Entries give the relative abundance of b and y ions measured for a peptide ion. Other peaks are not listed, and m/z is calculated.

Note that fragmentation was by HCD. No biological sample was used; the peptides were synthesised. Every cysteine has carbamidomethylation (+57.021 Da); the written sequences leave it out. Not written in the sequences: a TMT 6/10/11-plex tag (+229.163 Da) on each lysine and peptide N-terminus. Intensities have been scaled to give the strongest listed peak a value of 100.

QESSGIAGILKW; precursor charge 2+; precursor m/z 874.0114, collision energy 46
358.229	58 <b(1)>
487.271	53 <b(2)>
562.355	32 <y(2)>
574.303	30 <b(3)>
661.335	33 <b(4)>
675.439	20 <y(3)>
718.357	100 <b(5)>
788.523	4 <y(4)>
831.441	50 <b(6)>
845.545	6 <y(5)>
902.478	38 <b(7)>
916.582	6 <y(6)>
959.500	60 <b(8)>
1072.584	11 <b(9)>
1185.668	4 <b(10)>

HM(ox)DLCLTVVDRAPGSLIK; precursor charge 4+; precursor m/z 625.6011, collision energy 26
245.184	3 <y(2)(2+)>
301.726	3 <y(3)(2+)>
315.149	27 <b(3)(2+)>
371.691	22 <b(4)(2+)>
376.276	30 <y(1)>
451.707	56 <b(5)(2+)>
489.360	20 <y(2)>
508.249	22 <b(6)(2+)>
535.848	5 <y(8)(2+)>
558.773	19 <b(7)(2+)>
593.361	19 <y(9)(2+)>
602.444	4 <y(3)>
608.307	4 <b(8)(2+)>
629.291	6 <b(3)>
633.320	5 <b(15)(3+)>
642.896	82 <y(10)(2+)>
657.841	3 <b(9)(2+)>
692.430	65 <y(11)(2+)>
742.376	11 <b(4)>
742.954	100 <y(12)(2+)>
799.496	45 <y(13)(2+)>
879.511	20 <y(14)(2+)>
902.406	7 <b(5)>
949.477	5 <b(15)(2+)>
1006.019	5 <b(16)(2+)>
1015.490	5 <b(6)>

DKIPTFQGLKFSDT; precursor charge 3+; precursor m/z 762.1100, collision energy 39
120.066	2 <y(1)>
345.197	61 <b(1)>
351.731	100 <b(2)(2+)>
408.273	96 <b(3)(2+)>
456.800	21 <b(4)(2+)>
507.323	80 <b(5)(2+)>
580.858	31 <b(6)(2+)>
644.887	43 <b(7)(2+)>
673.398	48 <b(8)(2+)>
702.455	49 <b(2)>
729.940	21 <b(9)(2+)>
815.539	41 <b(3)>
826.451	34 <y(5)>
939.535	10 <y(6)>
970.567	7 <y(13)(2+)>
996.556	42 <y(7)>
1013.640	6 <b(5)>
1124.615	17 <y(8)>
1271.683	12 <y(9)>
1288.767	4 <b(7)>
1469.784	25 <y(11)>

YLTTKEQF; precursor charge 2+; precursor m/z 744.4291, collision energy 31
393.234	57 <b(1)>
506.318	41 <b(2)>
533.339	25 <b(5)(2+)>
597.860	72 <b(6)(2+)>
607.365	23 <b(3)>
661.890	100 <b(7)(2+)>
708.413	14 <b(4)>
780.445	20 <y(4)>
881.493	30 <y(5)>
982.541	65 <y(6)>
1065.671	5 <b(5)>
1095.625	71 <y(7)>
1194.714	4 <b(6)>

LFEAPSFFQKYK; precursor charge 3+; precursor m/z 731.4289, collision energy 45
343.254	86 <b(1)>
376.276	38 <y(1)>
448.802	6 <y(3)(2+)>
490.323	49 <b(2)>
539.339	37 <y(2)>
586.366	3 <y(5)(2+)>
619.365	100 <b(3)>
690.402	58 <b(4)>
751.942	8 <y(8)(2+)>
787.455	9 <b(5)>
874.487	14 <b(6)>
896.597	10 <y(3)>
1021.556	6 <b(7)>
1024.656	4 <y(4)>
1168.624	4 <b(8)>
1171.724	6 <y(5)>
1296.683	5 <b(9)>
1502.877	4 <y(8)>

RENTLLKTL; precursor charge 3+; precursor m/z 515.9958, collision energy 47
132.102	18 <y(1)>
193.639	29 <b(1)(2+)>
233.150	24 <y(2)>
258.161	15 <b(2)(2+)>
315.182	37 <b(3)(2+)>
365.706	58 <b(4)(2+)>
386.271	90 <b(1)>
422.248	70 <b(5)(2+)>
459.315	14 <y(6)(2+)>
478.790	30 <b(6)(2+)>
515.314	17 <b(2)>
516.337	15 <y(7)(2+)>
580.858	4 <y(8)(2+)>
590.407	100 <y(3)>
629.357	18 <b(3)>
703.492	60 <y(4)>
730.405	37 <b(4)>
843.489	36 <b(5)>
917.623	4 <y(6)>
956.573	36 <b(6)>